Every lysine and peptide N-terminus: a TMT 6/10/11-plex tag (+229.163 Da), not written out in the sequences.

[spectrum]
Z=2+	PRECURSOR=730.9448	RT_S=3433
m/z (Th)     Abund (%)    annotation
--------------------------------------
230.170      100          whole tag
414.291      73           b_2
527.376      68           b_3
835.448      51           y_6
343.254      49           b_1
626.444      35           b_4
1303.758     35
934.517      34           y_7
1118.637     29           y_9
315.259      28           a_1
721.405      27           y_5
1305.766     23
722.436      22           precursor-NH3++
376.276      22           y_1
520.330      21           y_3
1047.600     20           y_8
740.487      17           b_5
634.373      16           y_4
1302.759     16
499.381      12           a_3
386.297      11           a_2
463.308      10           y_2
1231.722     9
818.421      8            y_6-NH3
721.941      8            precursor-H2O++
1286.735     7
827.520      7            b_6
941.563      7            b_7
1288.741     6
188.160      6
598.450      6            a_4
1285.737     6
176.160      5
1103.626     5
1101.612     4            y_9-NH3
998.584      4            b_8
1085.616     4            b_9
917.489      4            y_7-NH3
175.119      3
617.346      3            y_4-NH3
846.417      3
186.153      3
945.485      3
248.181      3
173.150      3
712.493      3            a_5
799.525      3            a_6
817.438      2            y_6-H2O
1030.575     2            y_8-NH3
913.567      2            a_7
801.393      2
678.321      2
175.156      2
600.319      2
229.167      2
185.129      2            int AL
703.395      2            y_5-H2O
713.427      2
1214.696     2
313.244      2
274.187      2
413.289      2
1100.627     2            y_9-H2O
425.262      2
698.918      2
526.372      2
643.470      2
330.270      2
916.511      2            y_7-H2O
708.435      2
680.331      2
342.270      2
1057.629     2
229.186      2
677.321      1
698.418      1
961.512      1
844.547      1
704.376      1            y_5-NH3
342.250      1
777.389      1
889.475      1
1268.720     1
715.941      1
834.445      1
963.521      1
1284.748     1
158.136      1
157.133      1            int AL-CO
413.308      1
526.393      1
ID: LALVNSNGSK 0.99
Chemical formula: C58[13C]8H115N15[15N]2O19
Bonds covered: 9 of 9
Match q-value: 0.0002
Source protein: Mechanosensitive cation channel Tmem63 (Tmem63, Q6NP91)
Neutral mass: 1459.875 Da
Residues the ladder does not order: none

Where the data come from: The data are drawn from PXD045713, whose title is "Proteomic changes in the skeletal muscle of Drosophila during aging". Sample from Drosophila melanogaster. The sample: run type: fraction series; strain: w1118; material: thorax (skeletal muscle), male; mixed conditions: age 1 week and 8 weeks; fraction: 12. Proteolytic enzyme: trypsin. Acquisition: HCD on Orbitrap Fusion.